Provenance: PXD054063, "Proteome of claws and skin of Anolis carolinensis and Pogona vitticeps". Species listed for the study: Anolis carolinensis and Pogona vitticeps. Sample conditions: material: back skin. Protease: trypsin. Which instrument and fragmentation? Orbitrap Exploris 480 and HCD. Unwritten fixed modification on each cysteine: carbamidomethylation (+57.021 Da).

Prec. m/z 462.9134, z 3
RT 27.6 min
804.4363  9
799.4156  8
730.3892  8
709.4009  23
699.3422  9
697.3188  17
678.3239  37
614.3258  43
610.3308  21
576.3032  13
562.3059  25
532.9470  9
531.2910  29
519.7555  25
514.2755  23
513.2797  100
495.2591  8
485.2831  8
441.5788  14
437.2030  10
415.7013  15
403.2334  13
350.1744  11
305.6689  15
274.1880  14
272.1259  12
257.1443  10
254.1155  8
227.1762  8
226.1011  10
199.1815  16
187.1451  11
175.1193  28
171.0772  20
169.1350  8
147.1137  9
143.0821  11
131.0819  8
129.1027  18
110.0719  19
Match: NRLEPVM[+15.9949]QEVR
Conf.: high
PTMs: oxidation on M7
Formula: C57H99N19O19S
Calculated monoisotopic mass: 1385.7085 Da
Precursor error: +7.1 ppm
Intensity explained: 51%
Backbone bonds with an ion: 7 of 10
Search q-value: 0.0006
Protein: Apolipoprotein A-I (APOA1, A0A6J0TLI1)
Location: 141-151
Organism: Pogona vitticeps
Measured neutral mass: 1385.718 Da
Order not fixed by the main ion series: N1-E4
Ion assignments: y1 at 175.1193 | b4(2+) at 257.1443 | y2 at 274.1880 | b5(2+) at 305.6689 | y3 at 403.2334 | precursor-CH4SO(3+) at 441.5788 | a4 at 485.2831 | b4 at 513.2797 | y4 at 531.2910 | b5 at 610.3308 | y5-CH4SO at 614.3258 | y5 at 678.3239 | b6 at 709.4009